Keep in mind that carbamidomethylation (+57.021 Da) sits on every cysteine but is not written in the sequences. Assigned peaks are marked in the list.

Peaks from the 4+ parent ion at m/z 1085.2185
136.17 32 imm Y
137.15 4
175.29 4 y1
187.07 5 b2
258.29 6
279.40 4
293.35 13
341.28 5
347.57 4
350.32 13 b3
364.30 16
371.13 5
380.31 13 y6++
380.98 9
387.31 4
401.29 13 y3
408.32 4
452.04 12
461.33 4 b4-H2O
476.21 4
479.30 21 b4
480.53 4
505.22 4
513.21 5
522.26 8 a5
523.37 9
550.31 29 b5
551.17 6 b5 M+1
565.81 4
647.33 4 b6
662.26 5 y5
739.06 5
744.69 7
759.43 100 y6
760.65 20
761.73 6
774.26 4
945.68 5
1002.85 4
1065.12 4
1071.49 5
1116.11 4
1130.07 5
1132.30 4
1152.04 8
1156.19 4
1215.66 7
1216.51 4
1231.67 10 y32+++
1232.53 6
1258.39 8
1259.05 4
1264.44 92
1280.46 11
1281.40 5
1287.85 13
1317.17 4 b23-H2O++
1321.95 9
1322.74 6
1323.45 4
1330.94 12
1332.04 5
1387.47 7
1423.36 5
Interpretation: ADYEAPPQEAGVQCSCQHHAVWEEAQETLAADPTCPER
Estimated confidence: good
Next best: none
Modifications: only the fixed ones | Calculated monoisotopic mass: 4336.8484 Da | Share of listed intensity explained: 41% | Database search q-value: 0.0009 | Species: Mus musculus | Observed mass: 4336.845 Da

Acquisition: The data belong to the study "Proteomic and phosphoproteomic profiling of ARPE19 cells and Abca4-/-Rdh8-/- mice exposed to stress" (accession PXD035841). Species in the dataset: Homo sapiens and Mus musculus. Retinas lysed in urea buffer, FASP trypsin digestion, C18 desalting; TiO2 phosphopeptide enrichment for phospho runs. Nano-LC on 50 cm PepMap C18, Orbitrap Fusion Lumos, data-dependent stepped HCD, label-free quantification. The enzyme used for digestion was trypsin. Spectra were recorded on Orbitrap Fusion Lumos using HCD fragmentation. Fragment masses are of low resolution, good to about 0.5 m/z.